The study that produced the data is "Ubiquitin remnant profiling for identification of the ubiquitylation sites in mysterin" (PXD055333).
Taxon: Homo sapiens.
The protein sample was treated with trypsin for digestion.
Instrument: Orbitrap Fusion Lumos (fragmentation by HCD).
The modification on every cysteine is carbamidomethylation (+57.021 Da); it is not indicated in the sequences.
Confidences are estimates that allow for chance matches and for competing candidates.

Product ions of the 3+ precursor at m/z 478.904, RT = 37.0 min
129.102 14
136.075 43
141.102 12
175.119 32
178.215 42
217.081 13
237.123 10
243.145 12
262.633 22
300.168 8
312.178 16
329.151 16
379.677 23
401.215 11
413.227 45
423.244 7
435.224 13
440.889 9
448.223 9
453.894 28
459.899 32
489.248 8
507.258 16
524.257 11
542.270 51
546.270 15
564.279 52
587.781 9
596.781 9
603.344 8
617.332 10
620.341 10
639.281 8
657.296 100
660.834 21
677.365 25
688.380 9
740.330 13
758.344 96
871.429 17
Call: K(gg)GTYLTDETHR
Conf.: 99%
Lower-ranked matches: none
PTMs: a diglycine remnant of ubiquitin on K1 | Chemical formula: C60H95N19O22 | Theoretical neutral mass: 1433.6899 Da | Share of listed intensity explained: 72% | Cleavages seen: 10 of 10 | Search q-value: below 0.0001 | Neutral mass: 1433.690 Da | Residues the ladder does not order: none
Ion assignments:
* 657.30 = y5
* 758.34 = y6
* 564.28 = b4
* 542.27 = y4
* 413.23 = y3
* 136.08 = imm(Y)
* 175.12 = y1
* 677.37 = b5
* 379.68 = y6 2+
* 262.63 = y4-H2O 2+
* 871.43 = y7
* 312.18 = y2
* 329.15 = y5 2+
* 546.27 = b4-H2O
* 740.33 = y6-H2O
* 435.22 = int GTYL
* 217.08 = int TD
* 524.26 = y4-H2O
* 401.22 = b3
* 596.78 = y10 2+
* 587.78 = y10-H2O 2+
* 639.28 = y5-H2O
* 300.17 = b2